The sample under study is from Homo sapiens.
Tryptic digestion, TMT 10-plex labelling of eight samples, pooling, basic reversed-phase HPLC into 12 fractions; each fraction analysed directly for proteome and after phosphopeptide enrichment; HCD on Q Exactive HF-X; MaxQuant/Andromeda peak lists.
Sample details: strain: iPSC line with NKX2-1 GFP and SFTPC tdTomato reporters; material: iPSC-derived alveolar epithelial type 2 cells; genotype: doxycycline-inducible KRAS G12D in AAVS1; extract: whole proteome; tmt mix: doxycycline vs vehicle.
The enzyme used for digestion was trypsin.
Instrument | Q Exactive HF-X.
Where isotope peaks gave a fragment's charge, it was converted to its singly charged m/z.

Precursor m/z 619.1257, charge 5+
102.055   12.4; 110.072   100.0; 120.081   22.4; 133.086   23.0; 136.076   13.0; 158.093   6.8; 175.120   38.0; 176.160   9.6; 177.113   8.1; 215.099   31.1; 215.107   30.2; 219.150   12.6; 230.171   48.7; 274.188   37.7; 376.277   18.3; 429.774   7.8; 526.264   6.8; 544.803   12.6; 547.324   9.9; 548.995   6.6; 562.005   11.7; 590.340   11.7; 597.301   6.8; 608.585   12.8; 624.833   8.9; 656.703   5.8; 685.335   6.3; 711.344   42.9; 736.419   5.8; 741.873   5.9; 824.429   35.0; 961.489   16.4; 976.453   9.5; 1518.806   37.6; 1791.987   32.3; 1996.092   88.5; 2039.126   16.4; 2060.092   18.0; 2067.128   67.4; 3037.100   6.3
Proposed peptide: [+229.1629]-NRPGSALEK[+229.1629]EVESM[+15.9949]GAHLNAYSTR (0.90)
PTMs: a TMT 6/10/11-plex tag on the N-terminus, a TMT 6/10/11-plex tag on K9 and oxidation on M14
Calculated mass: 3090.5922 Da
Error: -0.0 ppm
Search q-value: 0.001
Taxon: Homo sapiens
Marked peaks:
- y1 +R, 175.120
- y4 +YST, 526.264
- y5 +A, 597.301
- y6 +N, 711.344
- y7 +L, 824.429
- y8 +H, 961.489
- b11 3+, 547.324
- b12 3+ +E, 590.340
- b15 +SM[+15.9949]G, 2060.092
- y1-NH3, 158.093
- b15-CH4SO, 1996.092
- b16-CH4SO, 2067.128
- imm. E, 102.055
- imm. H, 110.072
- imm. Y, 136.076
- intact tag, 230.171